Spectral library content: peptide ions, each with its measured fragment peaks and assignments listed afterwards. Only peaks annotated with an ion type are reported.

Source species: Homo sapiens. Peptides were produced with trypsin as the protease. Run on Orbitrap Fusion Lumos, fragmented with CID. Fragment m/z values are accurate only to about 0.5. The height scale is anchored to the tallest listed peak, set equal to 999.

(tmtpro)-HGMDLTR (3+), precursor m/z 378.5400
175.3	93	y1
221.9	881	b1²⁺
250.3	612	b2²⁺
276.4	124	y2
315.8	278	b3²⁺
346.6	135	y6²⁺
389.3	358	y3
429.7	98	b5²⁺
442.3	459	b1
471.4	128	b6-H2O²⁺ or a2
499.4	240	b2
504.3	999	y4
505.2	175	y4 iso1
635.2	134	y5
692.3	518	y6
693.4	122	y6 iso1
Estimated probability: 99%

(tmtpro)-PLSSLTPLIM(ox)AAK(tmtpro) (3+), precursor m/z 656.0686
370.8	36	y4²⁺
427.5	78	y5²⁺
451.4	647	y1
522.4	435	y2
523.4	125	y2 iso1
532.6	391	y7²⁺
557.6	118	b8²⁺
593.5	215	y3
594.5	43	y3 iso1
614.1	532	b9²⁺
650.3	53	prec-H2O³⁺
687.6	481	b10²⁺
714.1	60	b11-H2O²⁺
723.2	999	b11²⁺
740.4	185	y4
741.6	45	y4 iso1
749.6	45	b12-H2O²⁺
758.8	914	b12²⁺
802.3	54	b5
853.5	36	y5
903.5	280	b6
904.7	129	b6 iso1
1063.6	33	y7
1226.7	41	b9
1227.8	33	b9 iso1
Estimated probability: 99%